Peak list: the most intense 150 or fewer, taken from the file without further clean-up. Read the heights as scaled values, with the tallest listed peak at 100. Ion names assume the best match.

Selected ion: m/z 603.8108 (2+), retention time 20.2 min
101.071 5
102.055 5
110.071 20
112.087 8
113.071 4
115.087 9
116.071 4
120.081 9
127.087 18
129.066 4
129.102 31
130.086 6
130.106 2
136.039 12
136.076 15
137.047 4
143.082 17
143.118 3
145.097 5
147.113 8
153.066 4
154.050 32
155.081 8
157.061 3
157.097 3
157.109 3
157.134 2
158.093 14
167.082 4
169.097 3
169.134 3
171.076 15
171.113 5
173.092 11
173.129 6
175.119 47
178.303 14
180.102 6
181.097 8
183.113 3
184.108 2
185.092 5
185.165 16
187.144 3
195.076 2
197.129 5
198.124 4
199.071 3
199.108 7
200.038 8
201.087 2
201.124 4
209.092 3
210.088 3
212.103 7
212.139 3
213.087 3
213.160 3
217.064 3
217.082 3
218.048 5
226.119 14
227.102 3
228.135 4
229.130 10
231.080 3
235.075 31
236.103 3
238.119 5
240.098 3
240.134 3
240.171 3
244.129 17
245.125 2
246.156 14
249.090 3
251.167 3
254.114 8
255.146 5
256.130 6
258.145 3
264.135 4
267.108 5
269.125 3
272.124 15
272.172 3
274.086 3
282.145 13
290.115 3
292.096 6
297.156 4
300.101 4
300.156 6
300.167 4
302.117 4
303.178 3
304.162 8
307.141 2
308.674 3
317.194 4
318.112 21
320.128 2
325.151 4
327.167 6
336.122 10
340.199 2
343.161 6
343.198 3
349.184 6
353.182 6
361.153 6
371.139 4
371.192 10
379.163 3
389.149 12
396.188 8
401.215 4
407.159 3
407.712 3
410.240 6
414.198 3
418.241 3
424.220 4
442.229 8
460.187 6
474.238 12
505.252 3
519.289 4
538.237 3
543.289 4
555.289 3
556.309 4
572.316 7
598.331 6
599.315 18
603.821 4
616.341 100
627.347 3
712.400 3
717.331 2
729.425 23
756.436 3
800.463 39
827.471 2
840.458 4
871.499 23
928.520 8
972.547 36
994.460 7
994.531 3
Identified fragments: 175.119 -> y1 +R | 246.156 -> y2 +A | 317.194 -> y3 +A | 418.241 -> y4 +T | 519.289 -> y5 +T | 616.341 -> y6 +P | 308.674 -> y6²⁺ | 729.425 -> y7 +I | 800.463 -> y8 +A | 871.499 -> y9 +A | 972.547 -> y10 +T | 235.075 -> b2 +SM[+15.9949] | 336.122 -> b3 +T | 407.159 -> b4 +A | 157.109 -> y1-H2O | 158.093 -> y1-NH3 | 229.130 -> y2-NH3 | 300.167 -> y3-NH3 | 401.215 -> y4-NH3 | 598.331 -> y6-H2O | 599.315 -> y6-NH3 | 712.400 -> y7-NH3 | 171.076 -> b2-CH4SO | 217.064 -> b2-H2O | 272.124 -> b3-CH4SO | 318.112 -> b3-H2O | 343.161 -> b4-CH4SO | 389.149 -> b4-H2O | 414.198 -> b5-CH4SO | 460.187 -> b5-H2O | 379.163 -> a4 | 115.087 -> int(AA-CO) | 143.082 -> int(AA) | 145.097 -> int(TA-CO) | 155.081 -> int(TA-H2O) | 171.113 -> int(PT-CO) | 173.092 -> int(TA) | 181.097 -> int(PT-H2O) | 199.108 -> int(PT) | 226.119 -> int(TAA-H2O) | 231.080 -> int(M[+15.9949]T-H2O) | 244.129 -> int(TAA) | 249.090 -> int(M[+15.9949]T) | 282.145 -> int(PTT-H2O) | 300.156 -> int(PTT) | 302.117 -> int(M[+15.9949]TA-H2O) | 320.128 -> int(M[+15.9949]TA) | 371.192 -> int(PTTA) | 442.229 -> int(PTTAA) | 112.087 -> Imm-R-NH3
Best hit: SM[+15.9949]TAAIPTTAAR
Match confidence: confident, 99%
Molecular formula: C49H87N15O18S
Bonds covered: 10 of 11
Taxon: Scylla paramamosain
Measured neutral mass: 1205.607 Da

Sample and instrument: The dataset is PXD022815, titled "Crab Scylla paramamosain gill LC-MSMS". The origin of the sample is Scylla paramamosain. Proteins were proteolysed with trypsin. For these measurements the instrument was Orbitrap Fusion Lumos and fragmentation was done by HCD.